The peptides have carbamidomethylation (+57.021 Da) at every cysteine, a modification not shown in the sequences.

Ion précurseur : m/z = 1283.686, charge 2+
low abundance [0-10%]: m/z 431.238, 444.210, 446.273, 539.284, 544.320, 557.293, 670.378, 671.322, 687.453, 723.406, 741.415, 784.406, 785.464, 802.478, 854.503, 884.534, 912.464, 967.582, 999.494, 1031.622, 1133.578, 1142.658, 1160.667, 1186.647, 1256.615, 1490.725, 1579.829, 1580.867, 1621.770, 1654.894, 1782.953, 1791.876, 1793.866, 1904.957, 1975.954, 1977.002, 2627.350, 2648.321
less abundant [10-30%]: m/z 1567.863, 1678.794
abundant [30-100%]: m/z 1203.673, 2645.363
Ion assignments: 431.24 (y3 +QQR), 544.32 (y4 +L), 785.46 (y6 +QL), 884.53 (y7 +V), 1567.86 (y13), 1654.89 (y14 +S), 1782.95 (y15 +Q), 671.32 (b6), 784.41 (b7 +L), 912.46 (b8 +Q), 999.49 (b9 +S)
Suggested sequence: VLEEEALQSPEMNLVVQLLQQR, fairly high, 90%
Modifications: none; Elemental formula: C111H188N30O37S; Matched intensity: 12%; Backbone bonds with an ion: 8 of 21; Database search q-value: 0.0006; From protein: BTB domain-containing protein (NEMVEDRAFT_v1g248552, A7T1W2); Species: Nematostella vectensis; Neutral mass: 2565.357 Da; Stretches of unproven order: V1-A6, P10-V15, Q17-L18, Q20-R22

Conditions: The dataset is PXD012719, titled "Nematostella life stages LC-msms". This one is from Nematostella vectensis. Digest: trypsin. Run on Q Exactive. Multiply charged fragments may be listed at their singly charged m/z, since the data were charge-deconvoluted.